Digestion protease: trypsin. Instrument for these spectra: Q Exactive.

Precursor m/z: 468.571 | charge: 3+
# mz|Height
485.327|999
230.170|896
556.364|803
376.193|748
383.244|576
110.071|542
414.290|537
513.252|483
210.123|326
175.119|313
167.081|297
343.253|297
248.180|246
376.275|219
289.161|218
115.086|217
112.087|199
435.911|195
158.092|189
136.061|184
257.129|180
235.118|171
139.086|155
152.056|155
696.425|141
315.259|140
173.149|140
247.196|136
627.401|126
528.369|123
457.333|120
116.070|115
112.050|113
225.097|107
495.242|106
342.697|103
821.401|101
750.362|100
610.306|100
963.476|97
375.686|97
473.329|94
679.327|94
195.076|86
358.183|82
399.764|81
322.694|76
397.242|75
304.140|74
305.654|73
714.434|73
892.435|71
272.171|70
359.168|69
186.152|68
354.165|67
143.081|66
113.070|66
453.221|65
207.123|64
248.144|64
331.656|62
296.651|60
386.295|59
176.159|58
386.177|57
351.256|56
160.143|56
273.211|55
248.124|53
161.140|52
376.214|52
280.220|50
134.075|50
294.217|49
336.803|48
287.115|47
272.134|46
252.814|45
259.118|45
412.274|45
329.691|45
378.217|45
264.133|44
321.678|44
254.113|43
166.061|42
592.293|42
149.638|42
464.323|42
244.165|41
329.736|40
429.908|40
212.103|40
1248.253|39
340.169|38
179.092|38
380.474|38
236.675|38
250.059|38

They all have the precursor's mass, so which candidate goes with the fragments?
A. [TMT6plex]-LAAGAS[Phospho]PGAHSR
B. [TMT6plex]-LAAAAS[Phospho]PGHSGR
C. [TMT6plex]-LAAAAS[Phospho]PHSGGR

C, peptide [TMT6plex]-LAAAAS[Phospho]PHSGGR.

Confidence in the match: 99%
Annotation: imm H 110.071; imm R-NH3 112.087; int AA-CO 115.086; int AA 143.081; y1-NH3 158.092; y1 175.119; int PH-CO 207.123; int HS 225.097; tag ion 230.170; int PH 235.118; y5-H2O^2+ 248.124; y5^2+ 257.129; y3-NH3 272.134; y3 289.161; y6-H2O^2+ 296.651; y6^2+ 305.654; a1 315.259; y7-H3PO4^2+ 340.169; b1 343.253; y4-H2O 358.183; y4-NH3 359.168; y8-H3PO4^2+ 375.686; y4 376.193; a2 386.295; b2 414.290; prec-H3PO4^3+ 435.911; a3 457.333; b3 485.327; y5-H2O 495.242; y5 513.252; a4 528.369; b4 556.364; y6-H2O 592.293; y6 610.306; b5 627.401; y7-H3PO4 679.327; b6-H3PO4 696.425; y8-H3PO4 750.362; y9-H3PO4 821.401; y10-H3PO4 892.435; y11-H3PO4 963.476